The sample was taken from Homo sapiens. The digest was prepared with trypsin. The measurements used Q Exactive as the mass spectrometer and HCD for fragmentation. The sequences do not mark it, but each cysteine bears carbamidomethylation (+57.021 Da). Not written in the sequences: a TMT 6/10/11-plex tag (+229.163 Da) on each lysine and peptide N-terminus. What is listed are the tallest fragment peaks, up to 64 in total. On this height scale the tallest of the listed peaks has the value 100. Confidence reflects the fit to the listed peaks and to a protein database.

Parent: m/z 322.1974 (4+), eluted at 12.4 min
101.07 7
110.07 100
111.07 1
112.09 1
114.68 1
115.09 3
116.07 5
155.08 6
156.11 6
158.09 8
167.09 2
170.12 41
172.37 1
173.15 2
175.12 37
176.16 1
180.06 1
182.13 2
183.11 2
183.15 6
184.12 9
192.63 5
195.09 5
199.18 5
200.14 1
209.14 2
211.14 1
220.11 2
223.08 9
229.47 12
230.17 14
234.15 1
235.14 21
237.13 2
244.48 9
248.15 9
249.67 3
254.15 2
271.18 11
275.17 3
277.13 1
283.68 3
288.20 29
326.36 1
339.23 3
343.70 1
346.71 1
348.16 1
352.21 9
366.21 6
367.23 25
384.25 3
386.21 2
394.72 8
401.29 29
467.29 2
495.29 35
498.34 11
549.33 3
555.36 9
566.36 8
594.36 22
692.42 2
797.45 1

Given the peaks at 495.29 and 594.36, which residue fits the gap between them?
Here the gap is 99.07, a match for valine (V) with its residue mass of 99.07.

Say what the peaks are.
y1: 175.12
y2: 288.20
y3: 401.29
y4: 498.34
y4 2+: 249.67
y5: 555.36
y6: 692.42
y6 2+: 346.71
b1: 367.23
b1 2+: 184.12
b2: 495.29
b2 2+: 248.15
b3: 594.36
b4 2+: 366.21
b4 3+: 244.48
b5 2+: 394.72
y1-NH3: 158.09
y2-NH3: 271.18
y3-NH3 2+: 192.63
a1: 339.23
a2: 467.29
a3: 566.36
internal GP: 155.08
internal HG-CO: 167.09
internal PL-CO: 183.15
internal HG: 195.09
internal VH-CO: 209.14
internal PL: 211.14
internal VH: 237.13
immonium Q: 101.07
immonium H: 110.07
immonium R-NH3: 112.09
cleaved tag: 230.17

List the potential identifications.
HQVHGPLLR (confident)